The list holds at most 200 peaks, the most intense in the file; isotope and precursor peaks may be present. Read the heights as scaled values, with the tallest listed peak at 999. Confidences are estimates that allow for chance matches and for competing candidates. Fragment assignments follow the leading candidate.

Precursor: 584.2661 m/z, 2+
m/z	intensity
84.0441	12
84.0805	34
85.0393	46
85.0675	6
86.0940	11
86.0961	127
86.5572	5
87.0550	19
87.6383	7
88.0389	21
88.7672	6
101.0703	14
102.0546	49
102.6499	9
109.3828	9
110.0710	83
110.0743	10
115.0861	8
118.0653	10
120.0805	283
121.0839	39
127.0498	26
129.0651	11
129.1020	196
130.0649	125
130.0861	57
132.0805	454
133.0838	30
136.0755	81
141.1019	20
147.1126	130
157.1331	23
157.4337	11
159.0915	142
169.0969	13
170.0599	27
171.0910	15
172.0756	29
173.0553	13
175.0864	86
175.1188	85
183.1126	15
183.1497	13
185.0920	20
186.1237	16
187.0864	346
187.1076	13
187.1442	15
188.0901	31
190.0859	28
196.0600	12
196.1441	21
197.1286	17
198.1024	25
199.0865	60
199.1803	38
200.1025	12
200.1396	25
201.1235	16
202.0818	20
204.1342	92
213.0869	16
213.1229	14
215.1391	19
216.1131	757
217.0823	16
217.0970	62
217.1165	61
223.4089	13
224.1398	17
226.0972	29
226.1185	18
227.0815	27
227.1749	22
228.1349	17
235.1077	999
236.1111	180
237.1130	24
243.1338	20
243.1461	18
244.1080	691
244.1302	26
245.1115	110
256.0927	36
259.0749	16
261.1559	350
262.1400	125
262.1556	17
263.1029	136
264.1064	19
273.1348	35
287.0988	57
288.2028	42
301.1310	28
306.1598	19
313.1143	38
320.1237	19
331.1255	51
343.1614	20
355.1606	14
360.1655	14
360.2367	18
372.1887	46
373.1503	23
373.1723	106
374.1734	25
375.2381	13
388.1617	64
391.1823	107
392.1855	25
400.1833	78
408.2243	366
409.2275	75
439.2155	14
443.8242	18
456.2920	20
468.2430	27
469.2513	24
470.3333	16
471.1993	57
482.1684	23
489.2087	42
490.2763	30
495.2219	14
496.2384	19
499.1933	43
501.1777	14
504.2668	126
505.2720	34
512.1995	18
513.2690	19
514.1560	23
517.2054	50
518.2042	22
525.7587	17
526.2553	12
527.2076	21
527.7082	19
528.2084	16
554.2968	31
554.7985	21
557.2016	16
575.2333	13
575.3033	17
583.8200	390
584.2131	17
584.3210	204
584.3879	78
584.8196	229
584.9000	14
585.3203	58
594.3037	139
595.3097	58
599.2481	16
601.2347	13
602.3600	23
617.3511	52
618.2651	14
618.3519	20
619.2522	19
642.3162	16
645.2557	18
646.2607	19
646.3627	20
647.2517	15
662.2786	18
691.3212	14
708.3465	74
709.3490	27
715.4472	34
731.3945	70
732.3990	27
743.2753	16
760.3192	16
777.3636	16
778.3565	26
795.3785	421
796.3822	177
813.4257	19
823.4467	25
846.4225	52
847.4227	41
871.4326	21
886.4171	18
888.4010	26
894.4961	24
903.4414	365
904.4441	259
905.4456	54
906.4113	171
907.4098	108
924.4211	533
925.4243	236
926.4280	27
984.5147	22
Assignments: 216.1131 [a2] | 244.1080 [b2] | 924.4211 [y8] | 795.3785 [y7] | 408.2243 [y4] | 261.1559 [y3] | 120.0805 [imm. F] | 925.4243 [y8 13C] | 129.1020 [y1-H2O] | 796.3822 [y7 13C] | 906.4113 [y8-H2O] | 159.0915 [imm. W] | 594.3037 [y5] | 147.1126 [y1] | 245.1115 [b2 13C] | 907.4098 [y8-H2O 13C] | 204.1342 [y2] | 409.2275 [y4 13C] | 708.3465 [y6] | 388.1617 [int(SNW)] | 217.1165 [a2 13C] | 595.3097 [y5 13C] | 130.0861 [y1-NH3] | 331.1255 [int(ESN)] | 517.2054 [int(WESN)] | 102.0546 [imm. E] | 121.0839 [imm. F 13C] | 313.1143 [int(ESN-H2O)] | 273.1348 [int(NW-CO)] | 84.0805 [imm. K-NH3] | 226.0972 [b2-H2O] | 301.1310 [int(NW)] | 709.3490 [y6 13C] | 926.4280 [y8 13C2] | 244.1302 [y3-NH3] | 778.3565 [y7-NH3] | 373.1503 [b3] | 518.2042 [int(WESN) 13C] | 202.0818 [int(SN)] | 87.0550 [imm. N] | 243.1461 [y3-H2O] | 743.2753 [b6-NH3] | 217.0823 [int(ES)] | 557.2016 [b5-NH3] | 186.1237 [y2-H2O] | 777.3636 [y7-H2O] | 691.3212 [y6-NH3] | 187.1076 [y2-NH3] | 84.0441 [imm. E-H2O]
Assignment: GWESNWFGGK
Confidence: 99%
PTMs: none; Intensity explained: 44%; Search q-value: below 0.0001; Neutral mass: 1166.518 Da
Probably co-isolated: DFGDNLLEDK (2+, m/z 583.27): 262.1400 [y2] | 263.1029 [b2] | 320.1237 [b3] | 391.1823 [y3] | 504.2668 [y4] | 617.3511 [y5] | 662.2786 [b6] | 731.3945 [y6] | 846.4225 [y7] | 903.4414 [y8]

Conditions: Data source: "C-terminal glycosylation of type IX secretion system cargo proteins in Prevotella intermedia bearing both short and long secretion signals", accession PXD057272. Sample organism: Prevotella intermedia ATCC 25611 = DSM 20706. Sample conditions: strain: ATCC 25611; medium: brain-heart infusion and tryptic soy broth with hemin, vitamin K and cysteine; time: 24 h growth. Protein cleavage by trypsin. Acquisition instrument: Orbitrap Fusion Lumos.